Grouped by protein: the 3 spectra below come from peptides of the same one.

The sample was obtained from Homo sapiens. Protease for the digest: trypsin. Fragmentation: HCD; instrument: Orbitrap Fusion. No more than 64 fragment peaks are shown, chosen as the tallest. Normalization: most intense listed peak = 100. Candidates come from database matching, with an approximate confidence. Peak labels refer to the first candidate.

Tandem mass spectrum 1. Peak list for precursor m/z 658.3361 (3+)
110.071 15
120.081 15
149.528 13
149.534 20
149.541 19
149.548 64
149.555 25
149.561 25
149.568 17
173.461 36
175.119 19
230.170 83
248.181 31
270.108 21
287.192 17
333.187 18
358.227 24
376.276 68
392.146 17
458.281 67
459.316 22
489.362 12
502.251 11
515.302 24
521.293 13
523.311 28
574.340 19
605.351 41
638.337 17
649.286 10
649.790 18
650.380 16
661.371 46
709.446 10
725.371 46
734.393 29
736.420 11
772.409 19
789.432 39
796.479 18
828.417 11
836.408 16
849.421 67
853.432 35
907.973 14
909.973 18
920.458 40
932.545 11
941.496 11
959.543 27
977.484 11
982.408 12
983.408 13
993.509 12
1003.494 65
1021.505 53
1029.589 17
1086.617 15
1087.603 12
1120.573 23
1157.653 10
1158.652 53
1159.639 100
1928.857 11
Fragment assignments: 376.276 is y1 | 523.311 is y2 | 638.337 is y3 | 725.371 is y4 | 853.432 is y5 | 458.281 is b1 | 605.351 is b2 | 734.393 is b3 | 849.421 is b4 | 920.458 is b5 | 1021.505 is b6 | 1120.573 is b7 | 459.316 is y2-CH4SO | 574.340 is y3-CH4SO | 661.371 is y4-CH4SO | 789.432 is y5-CH4SO | 836.408 is y5-NH3 | 1003.494 is b6-H2O | 502.251 is b6-H2O²⁺ | 993.509 is a6 | 392.146 is internal-FED | 120.081 is immonium F | 230.170 is cleaved tag
Top candidate: [TMT6plex]-K[Succinyl]FEDATVQSDM[Oxidation]K[TMT6plex]
Estimated confidence: 0.90

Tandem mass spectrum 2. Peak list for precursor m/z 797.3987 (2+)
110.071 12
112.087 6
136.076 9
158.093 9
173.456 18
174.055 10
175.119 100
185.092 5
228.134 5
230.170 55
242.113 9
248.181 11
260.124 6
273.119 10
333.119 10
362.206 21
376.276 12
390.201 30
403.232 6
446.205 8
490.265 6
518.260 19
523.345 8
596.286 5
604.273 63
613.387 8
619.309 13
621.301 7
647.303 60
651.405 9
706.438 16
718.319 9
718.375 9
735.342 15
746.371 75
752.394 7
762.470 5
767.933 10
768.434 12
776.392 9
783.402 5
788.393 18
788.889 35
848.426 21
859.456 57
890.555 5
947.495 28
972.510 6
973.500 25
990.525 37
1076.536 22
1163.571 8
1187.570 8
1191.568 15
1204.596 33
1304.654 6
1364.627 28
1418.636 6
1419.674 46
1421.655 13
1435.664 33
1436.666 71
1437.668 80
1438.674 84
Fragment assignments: 175.119 is y1 | 403.232 is y3 | 621.301 is y4 | 735.342 is y5 | 848.426 is y6 | 947.495 is y7 | 1076.536 is y8 | 1204.596 is y9 | 390.201 is b1 | 518.260 is b2 | 647.303 is b3 | 746.371 is b4 | 859.456 is b5 | 973.500 is b6 | 1191.568 is b7 | 1304.654 is b8 | 1419.674 is b9 | 158.093 is y1-NH3 | 273.119 is y2-NH3 | 604.273 is y4-NH3 | 718.319 is y5-NH3 | 1187.570 is y9-NH3 | 362.206 is a1 | 490.265 is a2 | 619.309 is a3 | 718.375 is a4 | 1163.571 is a7 | 788.393 is precursor-H2O²⁺ | 788.889 is precursor-NH3²⁺ | 228.134 is internal-IN | 333.119 is internal-NW[Dioxidation] | 446.205 is internal-INW[Dioxidation] | 112.087 is immonium R-NH3 | 230.170 is cleaved tag
Top candidate: [TMT6plex]-C[Carbamidomethyl]QEVINW[Dioxidation]LDR
Estimated confidence: 0.90

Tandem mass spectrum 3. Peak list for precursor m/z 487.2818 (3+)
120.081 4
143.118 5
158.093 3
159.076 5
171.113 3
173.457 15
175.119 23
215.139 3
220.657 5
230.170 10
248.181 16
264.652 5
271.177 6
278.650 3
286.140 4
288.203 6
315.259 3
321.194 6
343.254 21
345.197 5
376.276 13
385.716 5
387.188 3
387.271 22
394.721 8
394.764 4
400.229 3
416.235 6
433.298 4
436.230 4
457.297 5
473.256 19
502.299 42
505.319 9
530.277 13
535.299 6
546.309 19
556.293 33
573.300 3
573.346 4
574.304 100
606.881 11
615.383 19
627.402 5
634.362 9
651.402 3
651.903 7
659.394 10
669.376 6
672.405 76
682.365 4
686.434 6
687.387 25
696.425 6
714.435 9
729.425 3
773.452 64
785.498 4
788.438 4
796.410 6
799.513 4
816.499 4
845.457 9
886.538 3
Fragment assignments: 175.119 is y1 | 288.203 is y2 | 387.271 is y3 | 502.299 is y4 | 615.383 is y5 | 672.405 is y6 | 773.452 is y7 | 886.538 is y8 | 345.197 is b1 | 416.235 is b2 | 473.256 is b3 | 574.304 is b4 | 687.387 is b5 | 788.438 is b6 | 845.457 is b7 | 158.093 is y1-NH3 | 271.177 is y2-NH3 | 556.293 is b4-H2O | 669.376 is b5-H2O | 546.309 is a4 | 659.394 is a5 | 143.118 is internal-GL-CO | 159.076 is internal-GT | 171.113 is internal-GL | 215.139 is internal-TI | 286.140 is internal-GLN[Deamidated] | 387.188 is internal-TGLN[Deamidated] | 230.170 is cleaved tag
Top candidate: [TMT6plex]-DAGTITGLN[Deamidated]VLR
Estimated confidence: 0.99

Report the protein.
Heat shock-related 70 kDa protein 2 (HSPA2, P54652).

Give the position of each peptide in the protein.
KFEDATVQSDMK (78-89), DAGTITGLNVLR (161-172), CQEVINWLDR (577-586).

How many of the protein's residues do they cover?
covered=34; length=639 residues; coverage=5%